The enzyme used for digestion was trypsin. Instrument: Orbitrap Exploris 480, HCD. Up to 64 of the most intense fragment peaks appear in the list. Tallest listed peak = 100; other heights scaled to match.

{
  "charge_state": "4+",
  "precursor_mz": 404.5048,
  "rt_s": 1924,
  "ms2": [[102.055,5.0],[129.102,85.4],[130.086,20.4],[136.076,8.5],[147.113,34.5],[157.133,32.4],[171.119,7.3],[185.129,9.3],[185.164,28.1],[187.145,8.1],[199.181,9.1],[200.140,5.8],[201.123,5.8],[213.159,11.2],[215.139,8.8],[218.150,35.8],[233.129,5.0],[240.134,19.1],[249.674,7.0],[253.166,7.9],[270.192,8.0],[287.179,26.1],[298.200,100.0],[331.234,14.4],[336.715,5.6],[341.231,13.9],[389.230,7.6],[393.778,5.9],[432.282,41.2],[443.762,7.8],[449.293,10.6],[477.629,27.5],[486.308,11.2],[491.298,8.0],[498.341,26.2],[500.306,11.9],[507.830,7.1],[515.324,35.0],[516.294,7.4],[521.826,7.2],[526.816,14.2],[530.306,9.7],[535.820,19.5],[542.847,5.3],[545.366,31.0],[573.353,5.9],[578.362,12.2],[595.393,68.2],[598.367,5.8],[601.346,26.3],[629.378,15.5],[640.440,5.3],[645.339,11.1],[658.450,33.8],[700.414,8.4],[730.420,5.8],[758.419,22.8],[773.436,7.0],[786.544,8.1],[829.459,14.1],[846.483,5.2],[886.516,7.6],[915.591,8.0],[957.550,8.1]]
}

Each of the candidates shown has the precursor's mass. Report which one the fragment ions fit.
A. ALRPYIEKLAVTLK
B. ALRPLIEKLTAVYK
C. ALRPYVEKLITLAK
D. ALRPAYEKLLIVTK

Choose C, ALRPYVEKLITLAK.

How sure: firm, 99%
Interpreted peaks: 102.055 imm. E, 129.102 y1-H2O, 130.086 y1-NH3, 136.076 imm. Y, 147.113 y1, 157.133 a2, 171.119 b3^2+, 185.129 b2, 187.145 internal-IT-CO, 200.140 y2-H2O, 201.123 y2-NH3, 215.139 internal-IT, 218.150 y2, 270.192 internal-LR, 331.234 y3, 341.231 b3, 393.778 y7^2+, 432.282 y4, 449.293 y8-H2O^2+, 477.629 y12^3+, 507.830 y9^2+, 515.324 y13^3+, 516.294 internal-RPYV, 526.816 b9-H2O^2+, 530.306 internal-LRPY, 535.820 b9^2+, 545.366 y5, 573.353 a5, 601.346 b5, 629.378 y11-NH3^2+, 640.440 y6-H2O, 658.450 y6, 700.414 b6, 786.544 y7, 829.459 b7, 915.591 y8, 957.550 b8